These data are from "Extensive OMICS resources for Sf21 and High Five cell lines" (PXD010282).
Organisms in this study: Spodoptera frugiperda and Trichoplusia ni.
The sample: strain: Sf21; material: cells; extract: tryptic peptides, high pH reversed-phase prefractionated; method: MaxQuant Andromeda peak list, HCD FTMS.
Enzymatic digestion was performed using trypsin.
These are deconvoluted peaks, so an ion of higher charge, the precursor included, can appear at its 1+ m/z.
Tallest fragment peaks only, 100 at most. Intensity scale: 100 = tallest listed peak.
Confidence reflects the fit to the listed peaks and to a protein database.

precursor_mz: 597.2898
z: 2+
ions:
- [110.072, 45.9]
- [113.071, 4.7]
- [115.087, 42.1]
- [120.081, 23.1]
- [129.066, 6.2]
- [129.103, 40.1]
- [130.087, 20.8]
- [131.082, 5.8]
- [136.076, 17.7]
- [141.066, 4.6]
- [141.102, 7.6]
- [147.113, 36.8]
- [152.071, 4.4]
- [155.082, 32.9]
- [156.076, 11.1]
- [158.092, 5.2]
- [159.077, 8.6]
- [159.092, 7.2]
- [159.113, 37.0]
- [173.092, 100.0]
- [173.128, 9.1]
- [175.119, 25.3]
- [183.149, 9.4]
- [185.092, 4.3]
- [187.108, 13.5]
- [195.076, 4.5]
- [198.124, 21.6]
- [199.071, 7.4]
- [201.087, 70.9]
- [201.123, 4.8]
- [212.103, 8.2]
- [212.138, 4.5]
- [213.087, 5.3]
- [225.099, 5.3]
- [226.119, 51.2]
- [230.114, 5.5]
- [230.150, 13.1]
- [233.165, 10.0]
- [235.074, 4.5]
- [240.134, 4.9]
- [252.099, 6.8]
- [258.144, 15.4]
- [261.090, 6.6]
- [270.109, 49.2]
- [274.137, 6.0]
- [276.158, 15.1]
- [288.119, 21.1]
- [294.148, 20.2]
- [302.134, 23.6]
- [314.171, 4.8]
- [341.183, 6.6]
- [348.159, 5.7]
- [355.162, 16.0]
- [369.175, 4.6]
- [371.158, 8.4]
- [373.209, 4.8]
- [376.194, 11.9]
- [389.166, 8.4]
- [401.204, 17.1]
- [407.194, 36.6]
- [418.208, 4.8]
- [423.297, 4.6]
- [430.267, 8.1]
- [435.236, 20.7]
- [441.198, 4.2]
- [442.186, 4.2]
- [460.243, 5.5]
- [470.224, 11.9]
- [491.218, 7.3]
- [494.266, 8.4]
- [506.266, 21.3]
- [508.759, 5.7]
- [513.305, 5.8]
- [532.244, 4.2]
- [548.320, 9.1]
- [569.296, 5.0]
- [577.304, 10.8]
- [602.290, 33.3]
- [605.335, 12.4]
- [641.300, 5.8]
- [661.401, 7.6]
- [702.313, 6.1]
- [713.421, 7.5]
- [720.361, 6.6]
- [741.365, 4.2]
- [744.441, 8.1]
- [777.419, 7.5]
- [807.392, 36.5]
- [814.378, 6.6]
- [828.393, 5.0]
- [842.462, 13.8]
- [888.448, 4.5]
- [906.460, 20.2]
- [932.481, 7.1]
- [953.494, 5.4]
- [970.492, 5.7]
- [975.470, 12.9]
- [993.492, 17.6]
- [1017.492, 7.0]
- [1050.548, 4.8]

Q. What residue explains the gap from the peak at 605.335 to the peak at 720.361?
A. The residue matching the gap of 115.026 is aspartate (D), residue mass 115.027.

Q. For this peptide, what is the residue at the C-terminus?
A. K = lysine.

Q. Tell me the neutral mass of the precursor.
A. Neutral mass = 2 × (m/z − 1.00728) = 1192.565 Da.

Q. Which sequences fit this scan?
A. AESVSDVVMEK
Probability correct: 0.99

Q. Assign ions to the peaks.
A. 129.103 y(1)-H2O, 130.087 y(1)-NH3, 147.113 y(1), 173.092 a(2), 201.087 b(2), 258.144 y(2)-H2O, 270.109 b(3)-H2O, 276.158 y(2), 288.119 b(3), 302.134 int(VSD), 314.171 int(DVV), 369.175 b(4)-H2O, 389.166 int(SVSD), 401.204 int(VSDV), 407.194 y(3), 506.266 y(4), 605.335 y(5), 720.361 y(6), 807.392 y(7), 888.448 y(8)-H2O, 906.460 y(8), 993.492 y(9)

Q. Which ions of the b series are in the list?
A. b2 and b3.